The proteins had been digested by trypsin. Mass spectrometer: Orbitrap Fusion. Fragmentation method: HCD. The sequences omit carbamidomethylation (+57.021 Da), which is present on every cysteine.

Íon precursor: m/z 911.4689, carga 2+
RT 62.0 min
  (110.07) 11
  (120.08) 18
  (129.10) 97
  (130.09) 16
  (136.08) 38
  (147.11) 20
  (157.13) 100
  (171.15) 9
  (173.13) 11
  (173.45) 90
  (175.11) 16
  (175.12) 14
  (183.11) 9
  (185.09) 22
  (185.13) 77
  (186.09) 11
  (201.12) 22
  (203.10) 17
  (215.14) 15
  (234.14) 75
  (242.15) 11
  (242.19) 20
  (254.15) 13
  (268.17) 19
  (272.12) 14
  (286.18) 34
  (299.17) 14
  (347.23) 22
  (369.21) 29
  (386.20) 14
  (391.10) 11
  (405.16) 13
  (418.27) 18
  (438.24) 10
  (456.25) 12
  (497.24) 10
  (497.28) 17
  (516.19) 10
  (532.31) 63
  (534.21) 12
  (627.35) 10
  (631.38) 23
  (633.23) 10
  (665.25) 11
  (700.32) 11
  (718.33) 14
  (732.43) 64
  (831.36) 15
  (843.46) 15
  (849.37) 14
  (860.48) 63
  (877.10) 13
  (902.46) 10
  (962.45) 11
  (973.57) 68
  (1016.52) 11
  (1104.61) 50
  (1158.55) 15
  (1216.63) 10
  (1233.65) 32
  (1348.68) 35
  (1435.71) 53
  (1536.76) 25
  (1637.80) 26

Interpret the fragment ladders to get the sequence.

The neutral mass of the precursor (m/z 911.4689, 2+) is 1820.923 Da.

From the C-terminus, the y series, with water plus one proton (19.018) as its origin:
y2 234.14: +215.12 = a gap consistent with K + S
y3 347.23: +113.09 = L/I
y4 418.27: +71.04 = A
y5 532.31: +114.04 = N
y6 631.38: +99.07 = V
y7 732.43: +101.05 = T
y8 860.48: +128.05 = Q
y9 973.57: +113.09 = L/I
y10 1104.61: +131.04 = M
y11 1233.65: +129.04 = E
y12 1348.68: +115.03 = D
y13 1435.71: +87.03 = S
y14 1536.76: +101.05 = T
y15 1637.80: +101.04 = T
Beyond the last y ion, up to the whole peptide (MH+): 184.13 = a gap consistent with A + L/I

Reading the b ions from the N-terminus, with a proton (1.007) as the start:
b2 185.13: +184.12 = a gap consistent with A + L/I
b3 286.18: +101.05 = T
b? 718.33: +432.15 = a gap of unknown composition
b? 849.37: +131.04 = M
b? 962.45: +113.08 = L/I

Result: [184.12]TTSDEMLQTVNAL[215.12], incomplete where a mass is shown. Mass does not tell L from I, so L stands for either.

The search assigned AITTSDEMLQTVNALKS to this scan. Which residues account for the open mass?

184.12 = AI (calculated 184.121)
215.12 = KS (calculated 215.127)
Calculated mass 1820.919 Da; observed 1820.923 Da.

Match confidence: 99%
Marked peaks:
mz,ion
234.14,y2
347.23,y3
418.27,y4
532.31,y5
631.38,y6
732.43,y7
860.48,y8
973.57,y9
1104.61,y10
1233.65,y11
1348.68,y12
1435.71,y13
1536.76,y14
1637.80,y15
185.13,b2
286.18,b3
718.33,b7
849.37,b8
962.45,b9
843.46,y8-NH3
1216.63,y11-NH3
268.17,b3-H2O
369.21,b4-H2O
456.25,b5-H2O
700.32,b7-H2O
831.36,b8-H2O
157.13,a2
902.46,parent-H2O 2+
173.13,TV-CO internal
175.11,TT-CO internal
183.11,TV-H2O internal
185.09,TT-H2O internal
186.09,NA internal
201.12,TV internal
203.10,TT internal
215.14,IT internal
242.15,LQ internal
242.19,LK internal
299.17,NAL internal
386.20,TVNA internal
405.16,TTSD internal